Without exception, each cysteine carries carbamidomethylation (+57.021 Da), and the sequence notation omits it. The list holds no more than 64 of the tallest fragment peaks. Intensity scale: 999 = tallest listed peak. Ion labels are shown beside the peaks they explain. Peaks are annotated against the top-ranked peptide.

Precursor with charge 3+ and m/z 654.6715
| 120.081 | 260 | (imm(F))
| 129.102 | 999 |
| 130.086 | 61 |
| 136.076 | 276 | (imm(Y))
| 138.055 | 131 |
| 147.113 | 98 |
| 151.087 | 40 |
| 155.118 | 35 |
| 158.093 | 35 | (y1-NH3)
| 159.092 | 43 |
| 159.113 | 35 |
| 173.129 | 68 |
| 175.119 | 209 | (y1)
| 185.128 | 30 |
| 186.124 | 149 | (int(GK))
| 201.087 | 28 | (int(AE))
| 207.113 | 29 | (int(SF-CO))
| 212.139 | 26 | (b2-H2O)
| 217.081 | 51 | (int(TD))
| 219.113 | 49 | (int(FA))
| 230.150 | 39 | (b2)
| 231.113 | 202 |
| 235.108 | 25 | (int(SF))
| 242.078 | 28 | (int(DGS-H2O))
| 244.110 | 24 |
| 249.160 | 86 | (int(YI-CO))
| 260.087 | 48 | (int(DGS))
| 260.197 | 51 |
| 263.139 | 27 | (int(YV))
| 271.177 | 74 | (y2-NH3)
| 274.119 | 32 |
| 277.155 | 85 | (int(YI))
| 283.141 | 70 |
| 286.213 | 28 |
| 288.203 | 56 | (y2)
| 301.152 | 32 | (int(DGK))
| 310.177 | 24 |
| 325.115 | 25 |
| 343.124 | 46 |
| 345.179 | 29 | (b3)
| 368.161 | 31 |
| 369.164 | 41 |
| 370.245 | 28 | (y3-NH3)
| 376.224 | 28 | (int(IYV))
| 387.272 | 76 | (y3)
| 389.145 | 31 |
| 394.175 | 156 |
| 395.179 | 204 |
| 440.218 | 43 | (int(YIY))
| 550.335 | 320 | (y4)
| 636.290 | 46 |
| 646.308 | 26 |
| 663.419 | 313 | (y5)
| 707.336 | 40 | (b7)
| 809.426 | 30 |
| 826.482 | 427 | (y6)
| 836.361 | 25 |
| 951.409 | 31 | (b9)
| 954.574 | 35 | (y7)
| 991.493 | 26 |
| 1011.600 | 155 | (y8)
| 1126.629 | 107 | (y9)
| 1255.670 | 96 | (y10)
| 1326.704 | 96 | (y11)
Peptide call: KTDGSFAEDGKYIYVLR, 99%
Modified residues: none | Elemental formula: C89H136N22O28 | Intensity explained: 56% | Backbone bonds with an ion: 13 of 16 | Protein match: OmpA family protein (TDE_2028, Q73L37) | Taxon: Treponema denticola | Neutral mass: 1960.993 Da | Stretches of unproven order: K1-T2, G4-F6

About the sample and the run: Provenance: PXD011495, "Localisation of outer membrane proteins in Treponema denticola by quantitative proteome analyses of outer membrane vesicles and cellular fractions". The biological source of the sample is Treponema denticola ATCC 35405. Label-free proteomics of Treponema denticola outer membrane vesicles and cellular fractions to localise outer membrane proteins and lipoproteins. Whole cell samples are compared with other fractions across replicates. Sample details: strain: ATCC 35405. Proteins were cut into peptides with trypsin. These spectra were measured on Q Exactive.